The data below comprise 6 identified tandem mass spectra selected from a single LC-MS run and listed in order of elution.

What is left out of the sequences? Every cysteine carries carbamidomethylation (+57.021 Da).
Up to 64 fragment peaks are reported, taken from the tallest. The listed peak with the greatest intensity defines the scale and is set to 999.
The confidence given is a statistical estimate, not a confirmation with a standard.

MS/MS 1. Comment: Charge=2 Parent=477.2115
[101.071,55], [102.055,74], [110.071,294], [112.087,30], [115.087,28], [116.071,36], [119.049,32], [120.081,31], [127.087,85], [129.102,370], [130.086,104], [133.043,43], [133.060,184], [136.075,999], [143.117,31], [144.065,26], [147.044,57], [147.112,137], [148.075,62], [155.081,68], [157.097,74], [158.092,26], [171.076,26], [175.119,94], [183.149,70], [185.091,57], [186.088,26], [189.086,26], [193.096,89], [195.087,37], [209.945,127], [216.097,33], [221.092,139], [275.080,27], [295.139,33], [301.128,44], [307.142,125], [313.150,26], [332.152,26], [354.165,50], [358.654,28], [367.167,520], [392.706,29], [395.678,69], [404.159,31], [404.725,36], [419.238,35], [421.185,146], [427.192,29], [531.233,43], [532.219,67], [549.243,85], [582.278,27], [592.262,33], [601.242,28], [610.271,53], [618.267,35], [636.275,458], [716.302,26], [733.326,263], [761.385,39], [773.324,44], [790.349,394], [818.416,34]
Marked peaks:
mz,ion
101.071,imm(Q)
127.087,internal GP-CO
129.102,y1-H2O+
130.086,y1-NH3+
133.043,imm(C(cam))
136.075,imm(Y)
147.112,y1+
155.081,internal GP
157.097,internal PS-CO
185.091,internal PS
193.096,a2+
216.097,internal SQ
221.092,b2+
275.080,internal NC
295.139,internal PSQ-H2O
307.142,y2+
313.150,internal PSQ
358.654,y6-NH3++
367.167,y6++
395.678,y7++
404.159,y3-NH3+
421.185,y3+
427.192,internal PSQN
531.233,y4-H2O+
532.219,y4-NH3+
549.243,y4+
618.267,y5-H2O+
636.275,y5+
716.302,y6-NH3+
733.326,y6+
773.324,y7-NH3+
790.349,y7+
Proposed sequence: YGPSQNCK
Probability: 99%

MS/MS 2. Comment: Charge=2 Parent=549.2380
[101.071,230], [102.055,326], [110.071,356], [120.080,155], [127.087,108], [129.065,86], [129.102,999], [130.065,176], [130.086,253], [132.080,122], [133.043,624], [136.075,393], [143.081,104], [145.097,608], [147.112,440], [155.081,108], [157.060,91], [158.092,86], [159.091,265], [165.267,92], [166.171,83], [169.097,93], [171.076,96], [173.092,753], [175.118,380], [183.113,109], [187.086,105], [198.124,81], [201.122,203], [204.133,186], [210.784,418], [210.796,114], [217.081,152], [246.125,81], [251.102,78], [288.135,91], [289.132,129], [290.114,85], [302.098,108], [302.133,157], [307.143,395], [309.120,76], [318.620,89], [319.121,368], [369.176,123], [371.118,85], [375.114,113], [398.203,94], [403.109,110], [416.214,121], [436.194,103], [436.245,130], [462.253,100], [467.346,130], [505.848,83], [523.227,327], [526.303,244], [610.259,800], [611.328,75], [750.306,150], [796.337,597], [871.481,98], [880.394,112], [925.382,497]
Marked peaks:
mz,ion
102.055,imm(E)
133.043,imm(C(cam))
145.097,a2+
155.081,b2-H2O+
158.092,y1-NH3+
159.091,imm(W)
173.092,b2+
175.118,y1+
302.133,b3+
436.194,y3+
523.227,y4+
610.259,y5+
796.337,y6+
925.382,y7+
Proposed sequence: TAEWSSCTR
Probability: 99%

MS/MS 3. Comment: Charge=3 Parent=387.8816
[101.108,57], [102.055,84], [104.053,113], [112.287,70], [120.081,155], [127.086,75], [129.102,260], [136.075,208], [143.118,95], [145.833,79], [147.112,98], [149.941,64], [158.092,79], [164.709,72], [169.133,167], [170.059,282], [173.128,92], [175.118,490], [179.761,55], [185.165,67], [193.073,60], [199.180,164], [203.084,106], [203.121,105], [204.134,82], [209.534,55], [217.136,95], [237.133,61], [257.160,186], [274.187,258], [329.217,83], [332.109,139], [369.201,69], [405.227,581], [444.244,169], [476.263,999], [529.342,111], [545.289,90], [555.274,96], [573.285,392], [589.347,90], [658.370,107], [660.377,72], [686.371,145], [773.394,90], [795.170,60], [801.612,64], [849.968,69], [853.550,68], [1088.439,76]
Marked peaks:
mz,ion
101.108,a1+
102.055,imm(E)
104.053,imm(M)
158.092,y1-NH3+
175.118,y1+
203.084,internal AM
257.160,y2-NH3+
274.187,y2+
329.217,b3+
332.109,internal SDE
405.227,y3+
444.244,b4+
476.263,y4+
545.289,a5+
555.274,b5-H2O+
573.285,b5+
589.347,y5+
686.371,b6+
Proposed sequence: KLSDELAMVR
Probability: 99%

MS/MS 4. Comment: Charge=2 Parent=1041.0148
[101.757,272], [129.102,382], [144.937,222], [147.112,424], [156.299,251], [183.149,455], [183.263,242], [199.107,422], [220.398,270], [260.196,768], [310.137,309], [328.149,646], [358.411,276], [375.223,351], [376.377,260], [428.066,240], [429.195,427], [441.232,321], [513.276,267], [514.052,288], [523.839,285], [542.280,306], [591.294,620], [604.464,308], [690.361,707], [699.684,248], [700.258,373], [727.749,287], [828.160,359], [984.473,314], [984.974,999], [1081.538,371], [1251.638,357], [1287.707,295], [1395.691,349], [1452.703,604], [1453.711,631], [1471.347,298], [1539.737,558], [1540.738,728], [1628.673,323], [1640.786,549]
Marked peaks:
mz,ion
129.102,y1-H2O+
147.112,y1+
183.149,a2+
199.107,internal PT
260.196,y2+
310.137,internal PTE-H2O
328.149,internal PTE
375.223,y3+
429.195,internal PTET
441.232,b4+
542.280,b5+
591.294,y5+
690.361,y6+
984.473,y19++
1081.538,y9+
1251.638,y11+
1395.691,y13+
1452.703,y14+
1453.711,y14+ 13C
1539.737,y15+
1540.738,y15+ 13C
1640.786,y16+
Proposed sequence: IPTETSGGSGLYEVVTDDIK
Probability: 99%

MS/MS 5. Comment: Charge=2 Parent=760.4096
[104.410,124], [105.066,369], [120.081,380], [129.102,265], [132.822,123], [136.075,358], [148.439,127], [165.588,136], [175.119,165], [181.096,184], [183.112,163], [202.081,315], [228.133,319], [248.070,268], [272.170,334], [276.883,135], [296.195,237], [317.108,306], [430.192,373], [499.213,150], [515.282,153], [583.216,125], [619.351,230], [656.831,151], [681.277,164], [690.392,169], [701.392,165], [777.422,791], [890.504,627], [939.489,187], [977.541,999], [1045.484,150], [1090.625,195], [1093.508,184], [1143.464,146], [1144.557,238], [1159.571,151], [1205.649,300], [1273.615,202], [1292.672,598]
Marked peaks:
mz,ion
120.081,imm(F)
175.119,y1+
202.081,internal NS
228.133,b2+
272.170,y2+
317.108,internal NSD
430.192,b4+
619.351,y5+
690.392,y6+
777.422,y7+
890.504,y8+
977.541,y9+
1090.625,y10+
1205.649,y11+
1292.672,y12+
Proposed sequence: INSDLSLSASFIPR
Probability: 99%

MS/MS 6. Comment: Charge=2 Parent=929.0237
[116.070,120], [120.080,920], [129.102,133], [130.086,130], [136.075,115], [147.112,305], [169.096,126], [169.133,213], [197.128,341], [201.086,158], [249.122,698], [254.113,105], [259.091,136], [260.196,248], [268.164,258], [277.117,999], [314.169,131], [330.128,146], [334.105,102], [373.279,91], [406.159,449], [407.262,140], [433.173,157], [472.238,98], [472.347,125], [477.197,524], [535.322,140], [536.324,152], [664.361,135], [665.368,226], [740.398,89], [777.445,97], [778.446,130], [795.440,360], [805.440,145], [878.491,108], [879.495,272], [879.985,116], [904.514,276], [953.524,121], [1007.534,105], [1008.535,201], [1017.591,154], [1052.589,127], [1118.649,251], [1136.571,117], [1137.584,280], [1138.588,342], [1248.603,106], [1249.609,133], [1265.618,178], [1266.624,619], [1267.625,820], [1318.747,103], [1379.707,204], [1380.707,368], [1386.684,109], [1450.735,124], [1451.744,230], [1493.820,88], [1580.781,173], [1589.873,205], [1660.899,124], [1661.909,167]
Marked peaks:
mz,ion
129.102,y1-H2O+
130.086,y1-NH3+
147.112,y1+
169.133,a2+
197.128,b2+
260.196,y2+
268.164,b3+
334.105,internal SMD
373.279,y3+
433.173,internal VSMD
472.238,internal PSSSL
472.347,y4+
795.440,y15++
805.440,y7+
879.495,y17++
904.514,y8+
953.524,b10+
1017.591,y9+
1052.589,b11+
1118.649,y10+
1318.747,y12+
1589.873,y15+
1660.899,y16+
1661.909,y16+ 13C
Proposed sequence: VPAPSSSLTIVSMDVLLK
Probability: 99%
Likely co-fragmented peptide: FEEAIEEETLEQFLK (2+, m/z 927.96): b2+ 277.117, b3+ 406.159, y3+ 407.262, b4+ 477.197, y4+ 535.322, y5+ 664.361, y6+ 777.445, y7+ 878.491, y8+ 1007.534, y9+ 1136.571, y10+ 1265.618

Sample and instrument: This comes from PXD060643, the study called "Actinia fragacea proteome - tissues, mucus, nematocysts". The sample was sourced from Actinia fragacea. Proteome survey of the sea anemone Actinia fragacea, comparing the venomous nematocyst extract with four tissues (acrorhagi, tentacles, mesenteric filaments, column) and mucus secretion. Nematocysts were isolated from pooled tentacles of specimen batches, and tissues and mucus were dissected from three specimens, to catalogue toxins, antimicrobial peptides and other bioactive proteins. Sample details: extract: SDT buffer protein extract, trypsin digest. Proteolytic enzyme: trypsin. The instrument used was Q Exactive HF.